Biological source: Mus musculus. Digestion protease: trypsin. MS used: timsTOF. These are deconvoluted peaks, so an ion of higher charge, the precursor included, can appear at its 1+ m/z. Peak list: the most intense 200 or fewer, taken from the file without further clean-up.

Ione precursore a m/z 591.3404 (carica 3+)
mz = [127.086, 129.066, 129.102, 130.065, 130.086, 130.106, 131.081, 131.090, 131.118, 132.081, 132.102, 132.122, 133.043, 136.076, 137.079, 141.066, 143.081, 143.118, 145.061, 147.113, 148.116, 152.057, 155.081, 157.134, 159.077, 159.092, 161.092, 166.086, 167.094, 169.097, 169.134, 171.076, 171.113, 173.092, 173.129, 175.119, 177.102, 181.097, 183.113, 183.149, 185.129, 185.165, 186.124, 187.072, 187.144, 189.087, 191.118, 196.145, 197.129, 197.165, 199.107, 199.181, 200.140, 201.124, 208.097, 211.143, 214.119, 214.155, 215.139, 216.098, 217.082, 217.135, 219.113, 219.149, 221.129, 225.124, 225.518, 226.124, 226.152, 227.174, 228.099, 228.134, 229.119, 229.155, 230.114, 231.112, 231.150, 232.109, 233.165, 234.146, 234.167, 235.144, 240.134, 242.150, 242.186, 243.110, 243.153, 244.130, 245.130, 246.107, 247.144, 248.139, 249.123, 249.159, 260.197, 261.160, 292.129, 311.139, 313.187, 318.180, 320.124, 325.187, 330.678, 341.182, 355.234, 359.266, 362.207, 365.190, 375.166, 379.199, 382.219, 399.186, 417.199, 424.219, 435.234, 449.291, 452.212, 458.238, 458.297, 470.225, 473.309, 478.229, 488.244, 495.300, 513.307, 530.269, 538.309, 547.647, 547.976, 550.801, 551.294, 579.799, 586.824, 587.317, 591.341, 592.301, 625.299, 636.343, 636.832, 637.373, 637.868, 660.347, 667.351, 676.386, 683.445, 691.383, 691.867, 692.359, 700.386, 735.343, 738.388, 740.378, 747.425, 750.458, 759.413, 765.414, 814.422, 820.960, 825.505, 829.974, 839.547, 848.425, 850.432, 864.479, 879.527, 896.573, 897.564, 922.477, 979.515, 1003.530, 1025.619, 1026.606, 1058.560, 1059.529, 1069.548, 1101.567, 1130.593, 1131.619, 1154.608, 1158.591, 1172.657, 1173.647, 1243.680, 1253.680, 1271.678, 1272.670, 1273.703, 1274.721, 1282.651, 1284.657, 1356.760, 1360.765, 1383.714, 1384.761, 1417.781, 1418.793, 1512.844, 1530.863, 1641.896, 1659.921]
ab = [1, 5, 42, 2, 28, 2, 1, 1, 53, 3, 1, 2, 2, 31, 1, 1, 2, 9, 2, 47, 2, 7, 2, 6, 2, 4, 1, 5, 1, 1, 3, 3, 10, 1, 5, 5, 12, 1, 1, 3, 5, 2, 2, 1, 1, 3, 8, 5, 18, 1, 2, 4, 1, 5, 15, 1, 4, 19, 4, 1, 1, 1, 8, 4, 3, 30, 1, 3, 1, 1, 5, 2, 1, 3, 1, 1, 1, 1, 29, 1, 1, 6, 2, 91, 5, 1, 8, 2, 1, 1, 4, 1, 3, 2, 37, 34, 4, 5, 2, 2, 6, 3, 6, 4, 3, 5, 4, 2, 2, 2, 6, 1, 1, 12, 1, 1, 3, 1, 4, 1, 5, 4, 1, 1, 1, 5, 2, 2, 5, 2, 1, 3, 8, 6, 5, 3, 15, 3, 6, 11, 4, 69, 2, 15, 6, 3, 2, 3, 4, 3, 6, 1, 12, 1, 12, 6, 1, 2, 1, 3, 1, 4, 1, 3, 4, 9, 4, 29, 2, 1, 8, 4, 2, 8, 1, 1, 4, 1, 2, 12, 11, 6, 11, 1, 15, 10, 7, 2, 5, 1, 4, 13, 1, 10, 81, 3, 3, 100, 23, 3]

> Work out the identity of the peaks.
y1 147.113 | y2 260.197 | y3 359.266 | y4 473.309 | y6 683.445 | y7 839.547 | y8 896.573 | y9 1025.619 | y9++ 513.307 | y11++ 637.373 | y12 1360.765 | y13 1417.781 | y14 1530.863 | y15++ 829.974 | b2 242.150 | b3 355.234 | y1-H2O 129.102 | y1-NH3 130.086 | y2-H2O 242.186 | y13-H2O++ 700.386 | y15-NH3 1641.896 | y15-H2O++ 820.960 | b2-NH3 225.124 | a2 214.155 | precursor+++ 591.341 | internal IG-CO 143.118 | internal GS 145.061 | internal EG-CO 159.077 | internal ST-CO 161.092 | internal ST-H2O 171.076 | internal IG 171.113 | internal PI-CO 183.149 | internal NV-CO 186.124 | internal EG 187.072 | internal ST 189.087 | internal IN-CO 200.140 | internal PI 211.143 | internal NV 214.119 | internal TF-CO 221.129 | internal GST-H2O 228.099 | internal IN 228.134 | internal TF-H2O 231.112 | internal GST 246.107 | internal TF 249.123 | internal PIN 325.187 | y1-H2O iso1 130.106 | y1-NH3 iso1 131.090 | y1 iso1 148.116 | b2 iso1 243.153 | y13 iso1 1418.793

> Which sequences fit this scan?
IQIGSTFEGRPINVLK
How sure: 0.99

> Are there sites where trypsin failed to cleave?
Missed cleavages: none.